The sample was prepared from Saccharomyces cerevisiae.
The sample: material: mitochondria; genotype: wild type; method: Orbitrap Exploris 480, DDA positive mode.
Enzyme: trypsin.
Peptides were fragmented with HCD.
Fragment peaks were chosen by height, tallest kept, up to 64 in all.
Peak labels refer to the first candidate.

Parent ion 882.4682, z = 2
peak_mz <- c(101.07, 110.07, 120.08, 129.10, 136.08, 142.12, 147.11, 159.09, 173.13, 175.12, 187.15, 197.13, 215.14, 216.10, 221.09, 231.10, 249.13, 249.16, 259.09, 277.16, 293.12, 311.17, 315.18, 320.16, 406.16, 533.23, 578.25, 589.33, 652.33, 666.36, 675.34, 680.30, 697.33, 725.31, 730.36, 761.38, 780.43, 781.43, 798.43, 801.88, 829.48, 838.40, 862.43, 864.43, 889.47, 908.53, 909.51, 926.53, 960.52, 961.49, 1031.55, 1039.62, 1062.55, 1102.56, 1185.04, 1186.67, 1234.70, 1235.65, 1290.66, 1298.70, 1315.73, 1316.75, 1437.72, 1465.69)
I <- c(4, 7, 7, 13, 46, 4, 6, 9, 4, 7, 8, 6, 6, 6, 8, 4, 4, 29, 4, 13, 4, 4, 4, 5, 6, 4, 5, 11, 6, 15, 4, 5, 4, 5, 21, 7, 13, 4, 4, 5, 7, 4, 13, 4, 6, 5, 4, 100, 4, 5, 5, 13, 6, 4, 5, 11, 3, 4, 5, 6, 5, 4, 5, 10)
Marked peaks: 926.53 y8, 136.08 imm(Y), 1039.62 y9, 129.10 y1-18, 221.09 b2, 829.48 y7, 120.08 imm(F), 216.10 int NT, 652.33 int PPIENT, 406.16 int EEF, 147.11 y1, 1298.70 y11-17, 578.25 b5, 725.31 b6, 1315.73 y11, 320.16 b3, 908.53 y8-18, 909.51 y8-17, 697.33 a6, 231.10 int EE-28, 838.40 b7, 259.09 int EE
Possible peptides:
* YGVEEFLPPIENTKK - 99%
Molecular formula: C82H126N18O25
Calculated monoisotopic mass: 1762.9142 Da
Precursor mass error: +4.4 ppm
Intensity explained: 47%
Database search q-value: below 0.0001
Protein match: Large ribosomal subunit protein mL59 (MRPL25, P23369)
Location: 73-87
Taxon: Saccharomyces cerevisiae
Order not shown by the fragments: Y1-G2, P9-K14